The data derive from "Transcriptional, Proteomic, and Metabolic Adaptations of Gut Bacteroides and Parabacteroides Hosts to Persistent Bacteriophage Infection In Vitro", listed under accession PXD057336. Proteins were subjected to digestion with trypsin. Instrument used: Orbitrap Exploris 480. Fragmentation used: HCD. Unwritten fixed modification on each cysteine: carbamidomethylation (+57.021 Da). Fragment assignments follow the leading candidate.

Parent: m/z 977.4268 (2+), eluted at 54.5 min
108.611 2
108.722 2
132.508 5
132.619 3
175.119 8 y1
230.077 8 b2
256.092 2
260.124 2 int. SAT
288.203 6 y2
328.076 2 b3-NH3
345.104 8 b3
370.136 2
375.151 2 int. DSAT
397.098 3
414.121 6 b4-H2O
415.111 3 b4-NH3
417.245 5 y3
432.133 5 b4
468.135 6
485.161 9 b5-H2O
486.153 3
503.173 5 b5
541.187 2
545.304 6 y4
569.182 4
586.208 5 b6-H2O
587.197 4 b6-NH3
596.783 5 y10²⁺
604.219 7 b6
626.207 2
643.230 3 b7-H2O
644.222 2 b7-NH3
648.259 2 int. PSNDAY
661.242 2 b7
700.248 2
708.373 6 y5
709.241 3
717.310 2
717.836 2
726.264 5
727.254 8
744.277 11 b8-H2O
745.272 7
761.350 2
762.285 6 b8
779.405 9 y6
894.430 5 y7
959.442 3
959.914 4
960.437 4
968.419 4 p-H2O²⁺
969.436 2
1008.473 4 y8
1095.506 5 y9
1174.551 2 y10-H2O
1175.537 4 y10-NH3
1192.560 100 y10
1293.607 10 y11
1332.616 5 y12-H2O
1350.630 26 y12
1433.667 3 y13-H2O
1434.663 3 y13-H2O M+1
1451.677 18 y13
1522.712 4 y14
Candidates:
1. DNDSATGTPSNDAYQEIR (confidence 99%)
Elemental formula: C78H120N24O35; Mass error: +2.2 ppm; Cleavages seen: 16 of 17; Residues whose order the peaks leave open: D1-N2